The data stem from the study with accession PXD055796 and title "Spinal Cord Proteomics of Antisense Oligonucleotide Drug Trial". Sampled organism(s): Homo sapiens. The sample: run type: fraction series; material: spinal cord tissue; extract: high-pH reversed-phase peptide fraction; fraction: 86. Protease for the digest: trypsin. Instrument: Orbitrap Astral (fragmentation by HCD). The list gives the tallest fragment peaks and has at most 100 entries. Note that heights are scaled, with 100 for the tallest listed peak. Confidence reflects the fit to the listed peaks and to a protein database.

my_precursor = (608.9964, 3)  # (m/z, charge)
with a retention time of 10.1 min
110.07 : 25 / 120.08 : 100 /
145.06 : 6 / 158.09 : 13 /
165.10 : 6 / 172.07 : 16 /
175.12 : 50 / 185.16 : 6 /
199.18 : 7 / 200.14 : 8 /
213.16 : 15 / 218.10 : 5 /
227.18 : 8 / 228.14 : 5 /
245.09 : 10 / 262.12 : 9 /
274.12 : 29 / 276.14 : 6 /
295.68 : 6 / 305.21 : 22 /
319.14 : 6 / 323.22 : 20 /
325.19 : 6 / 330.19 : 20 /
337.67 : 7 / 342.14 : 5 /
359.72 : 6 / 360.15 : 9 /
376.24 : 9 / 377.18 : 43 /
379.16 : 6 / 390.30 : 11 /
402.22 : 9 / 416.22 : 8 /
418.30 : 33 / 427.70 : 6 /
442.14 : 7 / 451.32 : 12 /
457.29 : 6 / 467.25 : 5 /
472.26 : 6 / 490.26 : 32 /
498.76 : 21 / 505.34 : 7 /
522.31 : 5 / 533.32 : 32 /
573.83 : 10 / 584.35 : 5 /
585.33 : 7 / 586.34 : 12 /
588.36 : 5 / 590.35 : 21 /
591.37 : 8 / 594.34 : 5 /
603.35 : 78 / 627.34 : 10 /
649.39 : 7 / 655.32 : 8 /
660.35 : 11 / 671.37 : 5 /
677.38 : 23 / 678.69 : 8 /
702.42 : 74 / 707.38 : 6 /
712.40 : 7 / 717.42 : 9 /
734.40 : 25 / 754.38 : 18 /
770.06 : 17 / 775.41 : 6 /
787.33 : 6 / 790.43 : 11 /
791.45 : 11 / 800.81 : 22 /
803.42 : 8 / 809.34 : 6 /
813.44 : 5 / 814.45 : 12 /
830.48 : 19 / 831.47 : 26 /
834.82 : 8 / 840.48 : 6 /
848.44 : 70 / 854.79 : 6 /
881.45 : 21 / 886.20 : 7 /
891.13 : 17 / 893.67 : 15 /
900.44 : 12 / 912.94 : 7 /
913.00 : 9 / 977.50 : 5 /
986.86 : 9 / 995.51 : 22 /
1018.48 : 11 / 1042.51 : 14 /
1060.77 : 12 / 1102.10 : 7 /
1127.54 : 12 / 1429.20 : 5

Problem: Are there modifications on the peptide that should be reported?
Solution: Yes, the peptide is modified: a TMTpro tag on the N-terminus.

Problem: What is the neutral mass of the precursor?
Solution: Taking the proton mass 1.00728 off the m/z and then multiplying by 3 gives 1823.967 Da.

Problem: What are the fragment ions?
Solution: Imm-F = 120.08; internal GS = 145.06; y1-NH3 = 158.09; internal GN = 172.07; y1 = 175.12; internal VL-CO = 185.16; internal QV-CO = 200.14; internal VL = 213.16; internal QV = 228.14; internal NF = 262.12; internal FQ = 276.14; intact tag = 305.21; internal GNF = 319.14; y3-NH3 = 360.15; y3 = 377.18; a1 = 390.30; b1 = 418.30; y4-H2O = 472.26; y4 = 490.26; a2 = 505.34; b2 = 533.32; y5-H2O = 585.33; b3 = 590.35; y5 = 603.35; a4 = 649.39; b4 = 677.38; y6 = 702.42; b5 = 734.40; y7-NH3 = 813.44; y7 = 830.48; b6 = 848.44; precursor++ = 913.00; b7-H2O = 977.50; b7 = 995.51

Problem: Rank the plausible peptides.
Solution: [TMTpro]-IDGSGNFQVLLSDR [99%]